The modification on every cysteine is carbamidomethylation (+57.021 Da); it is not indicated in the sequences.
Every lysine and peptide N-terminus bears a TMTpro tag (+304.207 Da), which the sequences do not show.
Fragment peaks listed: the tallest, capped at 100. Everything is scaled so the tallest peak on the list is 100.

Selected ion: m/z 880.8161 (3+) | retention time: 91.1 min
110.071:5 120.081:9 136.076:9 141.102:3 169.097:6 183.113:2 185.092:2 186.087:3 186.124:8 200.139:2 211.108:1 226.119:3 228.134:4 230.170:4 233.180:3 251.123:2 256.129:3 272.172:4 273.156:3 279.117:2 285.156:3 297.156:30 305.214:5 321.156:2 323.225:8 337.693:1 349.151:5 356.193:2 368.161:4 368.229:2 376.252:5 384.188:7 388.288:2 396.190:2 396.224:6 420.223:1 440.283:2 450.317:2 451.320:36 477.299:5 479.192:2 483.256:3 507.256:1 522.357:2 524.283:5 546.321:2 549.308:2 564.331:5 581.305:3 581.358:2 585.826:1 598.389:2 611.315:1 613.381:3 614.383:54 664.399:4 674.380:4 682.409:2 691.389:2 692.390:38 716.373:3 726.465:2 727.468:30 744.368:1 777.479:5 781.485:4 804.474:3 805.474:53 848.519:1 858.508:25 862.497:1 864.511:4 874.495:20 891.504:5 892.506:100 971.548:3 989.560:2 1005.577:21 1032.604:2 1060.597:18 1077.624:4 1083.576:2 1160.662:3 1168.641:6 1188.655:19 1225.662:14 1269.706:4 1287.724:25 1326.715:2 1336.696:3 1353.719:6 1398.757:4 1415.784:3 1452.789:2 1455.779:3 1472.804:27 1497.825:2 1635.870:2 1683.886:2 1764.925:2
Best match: ATSQISPAQVQGYFMLYK (very strong, 99%)
Elemental formula: C109[13C]14H192N24[15N]4O33S
Calculated mass: 2639.4278 Da
Matched intensity: 86%
From protein: Mitochondrial chaperone BCS1 (Bcs1l, A6JVV4)
Residues: 387-404
Taxon: Rattus norvegicus
Measured neutral mass: 2639.426 Da
Assignments: 120.081 -> imm(F); 136.076 -> imm(Y); 141.102 -> internal PA-CO; 169.097 -> internal PA; 185.092 -> internal SP; 186.087 -> internal QG; 200.139 -> internal QV-CO; 228.134 -> internal QV; 251.123 -> internal FM-CO; 256.129 -> internal SPA; 279.117 -> internal FM; 285.156 -> internal VQG; 297.156 -> internal PAQ; 305.214 -> whole tag; 349.151 -> internal QGY; 356.193 -> internal QVQ; 368.161 -> internal GYF; 376.252 -> b1; 384.188 -> internal SPAQ; 396.224 -> internal PAQV; 451.320 -> y1; 477.299 -> b2; 524.283 -> internal PAQVQ; 546.321 -> b3-H2O; 564.331 -> b3; 581.305 -> internal PAQVQG; 614.383 -> y2; 664.399 -> a4; 674.380 -> b4-H2O; 692.390 -> b4; 727.468 -> y3; 777.479 -> a5; 805.474 -> b5; 858.508 -> y4; 864.511 -> a6; 874.495 -> b6-H2O; 892.506 -> b6; 971.548 -> b7-H2O; 989.560 -> b7; 1005.577 -> y5; 1032.604 -> a8; 1060.597 -> b8; 1160.662 -> a9; 1168.641 -> y6; 1188.655 -> b9; 1225.662 -> y7; 1269.706 -> b10-H2O; 1287.724 -> b10; 1336.696 -> y8-NH3; 1353.719 -> y8; 1398.757 -> b11-NH3; 1415.784 -> b11; 1452.789 -> y9; 1455.779 -> b12-NH3; 1472.804 -> b12; 1635.870 -> b13; 1764.925 -> b14-H2O

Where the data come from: The biological source of the sample is Rattus norvegicus. Sample details: material: hippocampus; time: aged (70 weeks old at start); tmt mix: ethanol gavage and water gavage rats; fraction: 5. Digested with trypsin. What were the spectra measured on? Q Exactive HF.